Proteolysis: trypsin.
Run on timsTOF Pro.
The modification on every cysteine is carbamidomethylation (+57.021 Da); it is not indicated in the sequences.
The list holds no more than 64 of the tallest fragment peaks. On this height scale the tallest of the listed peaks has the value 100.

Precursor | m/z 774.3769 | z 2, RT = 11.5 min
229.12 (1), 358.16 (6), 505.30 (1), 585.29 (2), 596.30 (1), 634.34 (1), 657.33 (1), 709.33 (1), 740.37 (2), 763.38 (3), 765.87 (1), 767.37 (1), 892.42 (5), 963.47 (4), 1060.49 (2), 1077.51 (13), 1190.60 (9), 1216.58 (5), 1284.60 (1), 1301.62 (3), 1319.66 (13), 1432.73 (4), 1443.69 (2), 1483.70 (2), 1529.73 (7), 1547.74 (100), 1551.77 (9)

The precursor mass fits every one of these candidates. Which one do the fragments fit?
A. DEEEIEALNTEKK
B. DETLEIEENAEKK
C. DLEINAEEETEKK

C, which is DLEINAEEETEKK.

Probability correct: 99%
Peak assignments: [(505.30, "y4"), (634.34, "y5"), (763.38, "y6"), (892.42, "y7"), (963.47, "y8"), (1077.51, "y9"), (1190.60, "y10"), (1319.66, "y11"), (1432.73, "y12"), (229.12, "b2"), (358.16, "b3"), (585.29, "b5"), (1060.49, "y9-NH3"), (1301.62, "y11-H2O"), (765.87, "precursor-NH3++"), (1547.74, "precursor")]